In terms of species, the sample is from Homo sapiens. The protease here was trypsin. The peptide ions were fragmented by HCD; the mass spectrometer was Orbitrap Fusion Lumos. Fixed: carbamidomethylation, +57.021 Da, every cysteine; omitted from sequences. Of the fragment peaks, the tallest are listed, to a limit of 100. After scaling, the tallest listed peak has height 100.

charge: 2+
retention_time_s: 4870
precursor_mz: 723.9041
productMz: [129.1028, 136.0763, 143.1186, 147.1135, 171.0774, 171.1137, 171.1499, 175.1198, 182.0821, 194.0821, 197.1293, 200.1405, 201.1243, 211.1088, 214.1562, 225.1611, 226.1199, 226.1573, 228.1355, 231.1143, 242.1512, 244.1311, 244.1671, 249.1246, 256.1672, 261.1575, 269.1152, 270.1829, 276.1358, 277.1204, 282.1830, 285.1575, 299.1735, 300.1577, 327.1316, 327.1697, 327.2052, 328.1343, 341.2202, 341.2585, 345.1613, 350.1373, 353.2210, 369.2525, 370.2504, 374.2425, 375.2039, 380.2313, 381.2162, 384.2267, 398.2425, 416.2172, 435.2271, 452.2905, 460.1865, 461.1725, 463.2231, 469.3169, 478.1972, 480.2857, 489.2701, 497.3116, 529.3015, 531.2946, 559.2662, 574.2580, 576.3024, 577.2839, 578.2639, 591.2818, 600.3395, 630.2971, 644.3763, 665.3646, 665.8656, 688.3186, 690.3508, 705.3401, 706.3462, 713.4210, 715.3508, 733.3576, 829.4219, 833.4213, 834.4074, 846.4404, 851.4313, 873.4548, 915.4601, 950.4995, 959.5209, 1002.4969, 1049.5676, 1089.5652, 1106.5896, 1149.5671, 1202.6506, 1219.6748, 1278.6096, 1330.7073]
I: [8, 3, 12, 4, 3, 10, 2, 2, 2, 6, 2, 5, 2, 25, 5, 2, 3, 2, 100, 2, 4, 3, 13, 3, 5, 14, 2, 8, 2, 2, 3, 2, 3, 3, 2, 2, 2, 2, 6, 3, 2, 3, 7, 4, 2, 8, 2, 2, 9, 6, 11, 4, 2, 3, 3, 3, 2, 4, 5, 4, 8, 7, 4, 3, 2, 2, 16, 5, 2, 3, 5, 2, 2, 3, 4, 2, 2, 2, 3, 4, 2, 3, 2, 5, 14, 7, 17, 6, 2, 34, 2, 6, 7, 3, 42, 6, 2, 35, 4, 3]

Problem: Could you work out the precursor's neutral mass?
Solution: 1445.794 Da, which is the difference m/z − 1.00728 multiplied by 2.

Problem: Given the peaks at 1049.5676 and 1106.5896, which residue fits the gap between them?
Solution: gap=57.0220; residue=glycine (G); residue mass=57.0215

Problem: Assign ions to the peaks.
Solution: {"129.1028": "y_1-18", "143.1186": "int(IG-28)", "147.1135": "y_1", "171.1137": "int(IG)", "200.1405": "a_2", "211.1088": "b_2-17", "214.1562": "int(QI-28)", "228.1355": "b_2", "242.1512": "int(QI)", "244.1311": "y_2-17", "256.1672": "int(GVV)", "261.1575": "y_2", "270.1829": "int(IGV)", "276.1358": "int(QF)", "299.1735": "int(QIG)", "327.2052": "int(VVQ)", "341.2202": "b_3", "350.1373": "int(FSD)", "369.2525": "int(IGVV)", "374.2425": "y_3", "375.2039": "int(VQF)", "380.2313": "b_4-18", "381.2162": "b_4-17", "384.2267": "int(GVVQ)", "398.2425": "b_4", "463.2231": "int(FSDI)", "469.3169": "a_5", "478.1972": "int(QFSD)", "480.2857": "b_5-17", "489.2701": "y_4", "497.3116": "b_5", "576.3024": "y_5", "665.3646": "y_12-18^2+", "665.8656": "y_12-18^2+ M+1", "706.3462": "y_6-17", "833.4213": "y_7-18", "834.4074": "y_7-17", "851.4313": "y_7", "950.4995": "y_8", "1049.5676": "y_9", "1089.5652": "y_10-17", "1106.5896": "y_10", "1202.6506": "y_11-17", "1219.6748": "y_11", "1330.7073": "y_12-17"}

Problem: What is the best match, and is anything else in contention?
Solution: VQIGVVQFSDINK
Assignment confidence: confident

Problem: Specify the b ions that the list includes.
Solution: b2, b3, b4 and b5.

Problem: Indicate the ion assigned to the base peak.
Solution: The ion observed at m/z 228.1355 is b_2. It represents the first 2 residues (VQ), charge 1+.

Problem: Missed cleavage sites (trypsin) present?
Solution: The peptide contains none.

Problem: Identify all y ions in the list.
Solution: y1, y2, y3, y4, y5, y7, y8, y9, y10 and y11.